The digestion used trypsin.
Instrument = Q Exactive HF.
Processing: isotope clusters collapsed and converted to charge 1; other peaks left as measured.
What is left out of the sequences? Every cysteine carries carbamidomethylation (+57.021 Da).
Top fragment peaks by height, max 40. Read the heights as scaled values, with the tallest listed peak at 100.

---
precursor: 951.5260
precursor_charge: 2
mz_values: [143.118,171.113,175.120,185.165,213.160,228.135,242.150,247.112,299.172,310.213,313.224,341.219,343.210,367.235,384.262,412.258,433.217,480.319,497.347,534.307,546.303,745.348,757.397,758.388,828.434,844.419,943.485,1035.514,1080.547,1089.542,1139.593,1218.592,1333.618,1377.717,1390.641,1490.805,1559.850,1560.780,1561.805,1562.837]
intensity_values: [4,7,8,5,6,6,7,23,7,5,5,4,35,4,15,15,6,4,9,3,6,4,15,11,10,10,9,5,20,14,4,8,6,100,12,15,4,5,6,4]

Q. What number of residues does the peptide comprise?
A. The peptide is 19 residues long.

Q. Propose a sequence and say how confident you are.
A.
1. GLGLALPTVHVVAESDPAR | secure

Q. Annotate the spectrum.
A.
a2+: 143.118
b2+: 171.113
y1+: 175.120
b3+: 228.135
GLA internal: 242.150
a4+: 313.224
b4+: 341.219
y3+: 343.210
a5+: 384.262
b5+: 412.258
PTVHV internal: 534.307
y7+: 745.348
y8+: 844.419
y9+: 943.485
y10+: 1080.547
y13+: 1377.717
y14+: 1490.805
b16+: 1559.850

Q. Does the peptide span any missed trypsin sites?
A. Zero missed sites.